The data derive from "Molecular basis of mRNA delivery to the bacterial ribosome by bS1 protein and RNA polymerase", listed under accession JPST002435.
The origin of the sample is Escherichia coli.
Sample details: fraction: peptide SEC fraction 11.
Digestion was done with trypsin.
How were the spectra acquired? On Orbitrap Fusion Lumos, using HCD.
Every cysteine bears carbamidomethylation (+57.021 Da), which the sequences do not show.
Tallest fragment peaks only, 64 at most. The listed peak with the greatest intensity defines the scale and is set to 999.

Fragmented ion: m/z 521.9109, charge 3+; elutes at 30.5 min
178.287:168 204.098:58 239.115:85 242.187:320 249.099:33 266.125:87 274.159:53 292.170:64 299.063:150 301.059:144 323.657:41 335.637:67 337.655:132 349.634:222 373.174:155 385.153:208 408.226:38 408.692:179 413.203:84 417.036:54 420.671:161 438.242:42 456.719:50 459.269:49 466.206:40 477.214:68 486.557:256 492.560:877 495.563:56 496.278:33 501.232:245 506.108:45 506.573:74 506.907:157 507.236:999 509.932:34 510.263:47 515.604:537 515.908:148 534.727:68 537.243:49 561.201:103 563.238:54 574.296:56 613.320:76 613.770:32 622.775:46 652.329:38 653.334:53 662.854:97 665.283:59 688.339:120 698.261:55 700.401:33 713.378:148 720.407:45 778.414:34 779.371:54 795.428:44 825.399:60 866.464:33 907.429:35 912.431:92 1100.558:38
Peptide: HQAEAHAAIDTFTK with an aluminium ion in place of three protons (+23.958 Da); the site is not settled (0.90)
Taxon: Escherichia coli; Neutral mass: 1562.711 Da
Ions assigned:
- 249.10: b2-NH3
- 266.13: b2
- 349.63: b6^2
- 385.15: b7^2
- 420.67: b8^2
- 477.21: b9^2
- 496.28: y4
- 515.91: p-H2O^3
- 534.73: b10^2
- 561.20: b5
- 698.26: b6
- 795.43: y7
- 866.46: y8